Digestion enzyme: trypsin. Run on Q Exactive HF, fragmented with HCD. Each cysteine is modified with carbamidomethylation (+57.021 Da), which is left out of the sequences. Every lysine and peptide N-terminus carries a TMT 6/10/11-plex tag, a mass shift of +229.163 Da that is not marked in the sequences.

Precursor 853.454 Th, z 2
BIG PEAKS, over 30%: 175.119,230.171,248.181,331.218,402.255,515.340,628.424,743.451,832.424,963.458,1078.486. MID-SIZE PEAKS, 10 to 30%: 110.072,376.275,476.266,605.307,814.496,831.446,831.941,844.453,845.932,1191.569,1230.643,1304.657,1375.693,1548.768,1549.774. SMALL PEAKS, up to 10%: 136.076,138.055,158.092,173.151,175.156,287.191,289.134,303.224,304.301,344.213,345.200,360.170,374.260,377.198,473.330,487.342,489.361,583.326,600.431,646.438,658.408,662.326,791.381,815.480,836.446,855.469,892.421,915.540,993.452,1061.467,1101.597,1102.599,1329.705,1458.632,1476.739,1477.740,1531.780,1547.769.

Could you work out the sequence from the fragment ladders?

Precursor m/z 853.454, charge 2+, neutral mass 1704.893 Da.

y series | from C-terminus | start H2O + H+ (19.018):
y1 175.119: +156.101 = R
y3 377.198: +202.079 = perhaps A + M, or T + T (order unknown)
y4 476.266: +99.068 = V
y5 605.307: +129.041 = E
y(n) 791.381: +186.074 = perhaps W, or A + D, or E + G (order unknown)
y(n) 892.421: +101.040 = T
y(n) 963.458: +71.037 = A
y(n) 1078.486: +115.028 = perhaps D
y(n) 1191.569: +113.083 = L/I
y(n) 1304.657: +113.088 = L/I
y(n) 1375.693: +71.036 = A
The last y ion falls 330.21 short of MH+, which corresponds to T with the terminal +229.16

b ladder (N-terminus first), start = proton (1.007):
b1 331.218: +330.211 = T with the terminal +229.16
b2 402.255: +71.037 = A
b3 515.340: +113.085 = L/I
b4 628.424: +113.084 = L/I
b5 743.451: +115.027 = perhaps D
b6 814.496: +71.045 = A
b7 915.540: +101.044 = T
b9 1101.597: +186.057 = perhaps A + D, or E + G (order unknown)
b10 1230.643: +129.046 = E
b11 1329.705: +99.062 = V
b13 1531.780: +202.075 = perhaps A + M, or D + S (order unknown)
How far from the last b ion to MH+ minus water? 156.11 = R

The steps fix TALL<115.027>AT<186.057>EV<202.075>R, where a mass stands for residues that they leave open. L is written for L/I.

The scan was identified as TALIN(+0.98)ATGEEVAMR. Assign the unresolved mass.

The gap of 115.027 is N(+0.98), calculated 115.027.
The gap of 186.057 is GE, calculated 186.064.
The gap of 202.075 is AM, calculated 202.078.
The peptide's calculated mass is 1704.892 Da.

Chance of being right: 99%
Ion assignments: 175.12 -> y1, 377.20 -> y3, 476.27 -> y4, 605.31 -> y5, 791.38 -> y7, 892.42 -> y8, 963.46 -> y9, 1078.49 -> y10, 1191.57 -> y11, 1304.66 -> y12, 1375.69 -> y13, 331.22 -> b1, 402.26 -> b2, 515.34 -> b3, 628.42 -> b4, 743.45 -> b5, 814.50 -> b6, 915.54 -> b7, 1101.60 -> b9, 1230.64 -> b10, 1329.71 -> b11, 1531.78 -> b13, 158.09 -> y1-NH3, 289.13 -> y2-NH3, 360.17 -> y3-NH3, 1061.47 -> y10-NH3, 303.22 -> a1, 374.26 -> a2, 487.34 -> a3, 600.43 -> a4, 844.45 -> precursor-H2O 2+, 230.17 -> cleaved tag, 1102.60 -> b9 isotope